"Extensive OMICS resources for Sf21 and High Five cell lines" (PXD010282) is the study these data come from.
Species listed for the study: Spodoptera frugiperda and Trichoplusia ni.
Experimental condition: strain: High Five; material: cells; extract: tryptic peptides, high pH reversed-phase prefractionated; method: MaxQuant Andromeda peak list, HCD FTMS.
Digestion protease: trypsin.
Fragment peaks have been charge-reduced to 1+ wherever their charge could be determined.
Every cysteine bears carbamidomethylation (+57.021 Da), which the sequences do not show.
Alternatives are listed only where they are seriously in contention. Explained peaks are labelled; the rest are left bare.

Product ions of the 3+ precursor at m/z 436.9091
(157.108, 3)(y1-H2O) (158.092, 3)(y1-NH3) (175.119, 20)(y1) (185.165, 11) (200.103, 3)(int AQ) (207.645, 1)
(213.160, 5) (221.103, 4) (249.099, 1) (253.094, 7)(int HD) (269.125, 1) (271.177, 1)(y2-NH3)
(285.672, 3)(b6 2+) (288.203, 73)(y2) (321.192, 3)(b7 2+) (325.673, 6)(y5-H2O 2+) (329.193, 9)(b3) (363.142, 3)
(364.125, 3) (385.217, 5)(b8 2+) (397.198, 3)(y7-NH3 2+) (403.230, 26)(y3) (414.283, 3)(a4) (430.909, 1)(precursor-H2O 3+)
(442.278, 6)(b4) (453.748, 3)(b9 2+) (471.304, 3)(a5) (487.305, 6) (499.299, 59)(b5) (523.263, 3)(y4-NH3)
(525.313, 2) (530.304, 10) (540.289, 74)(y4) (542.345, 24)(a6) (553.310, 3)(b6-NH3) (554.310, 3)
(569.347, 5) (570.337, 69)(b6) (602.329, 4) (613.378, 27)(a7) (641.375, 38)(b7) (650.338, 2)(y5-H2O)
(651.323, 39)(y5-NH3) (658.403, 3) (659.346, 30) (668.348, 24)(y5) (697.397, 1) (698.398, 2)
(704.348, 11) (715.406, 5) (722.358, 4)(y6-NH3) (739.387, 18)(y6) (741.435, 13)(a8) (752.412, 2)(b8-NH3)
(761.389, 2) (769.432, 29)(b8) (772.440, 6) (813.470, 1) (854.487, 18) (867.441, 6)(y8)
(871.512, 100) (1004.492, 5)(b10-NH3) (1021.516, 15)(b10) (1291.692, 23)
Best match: RATLGAAQHDLR
ID confidence: firm, 99%
Explained intensity: 71%
Bond coverage: 9 of 11
From protein: Translation initiation factor eIF2B subunit beta (LOC113492244, A0A7E5VAX0)
Protein's organism: Trichoplusia ni
Precursor neutral mass: 1307.705 Da